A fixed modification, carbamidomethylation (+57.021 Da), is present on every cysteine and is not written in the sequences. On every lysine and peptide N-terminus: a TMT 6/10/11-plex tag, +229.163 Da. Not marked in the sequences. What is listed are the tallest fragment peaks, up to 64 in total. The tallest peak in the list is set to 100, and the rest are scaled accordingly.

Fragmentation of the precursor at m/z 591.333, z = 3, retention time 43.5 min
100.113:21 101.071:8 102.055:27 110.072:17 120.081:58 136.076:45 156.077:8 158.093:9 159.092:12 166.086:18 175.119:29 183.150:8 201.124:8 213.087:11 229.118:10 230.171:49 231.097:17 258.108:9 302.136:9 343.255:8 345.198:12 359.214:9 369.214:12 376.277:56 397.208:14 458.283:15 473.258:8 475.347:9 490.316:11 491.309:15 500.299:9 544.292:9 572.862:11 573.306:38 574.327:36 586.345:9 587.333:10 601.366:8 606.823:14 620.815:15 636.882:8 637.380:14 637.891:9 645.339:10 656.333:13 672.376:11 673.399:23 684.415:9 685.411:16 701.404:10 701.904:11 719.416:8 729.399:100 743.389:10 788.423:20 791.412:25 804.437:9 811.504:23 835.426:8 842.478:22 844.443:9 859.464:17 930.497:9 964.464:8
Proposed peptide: EVDVGLAADVGTLQR (99%)
Modifications: only the fixed ones; Formula: C73[13C]4H131N20[15N]O26; Bonds covered: 11 of 14; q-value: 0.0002; Protein match: Delta(3,5)-Delta(2,4)-dienoyl-CoA isomerase, mitochondrial (ECH1, Q13011); Order not fixed by the main ion series: G11-Q14
Identified fragments: 101.071 is Q immonium; 102.055 is E immonium; 158.093 is y1-NH3; 175.119 is y1; 230.171 is whole tag; 258.108 is internal-AAD; 359.214 is b1; 458.283 is b2; 573.306 is b3; 574.327 is y5; 672.376 is b4; 673.399 is y6; 701.404 is a5; 729.399 is b5; 788.423 is y7; 842.478 is b6; 859.464 is y8; 930.497 is y9

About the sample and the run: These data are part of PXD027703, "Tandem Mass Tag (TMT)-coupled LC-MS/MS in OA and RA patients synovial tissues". The origin of the sample is Homo sapiens. Sample details: run type: fraction series; material: synovial tissue; mixed groups: rheumatoid arthritis pools and osteoarthritis pools; extract: high pH reversed-phase peptide fraction. Enzymatic digestion was performed using trypsin. Mass spectrometer Q Exactive, fragmentation HCD.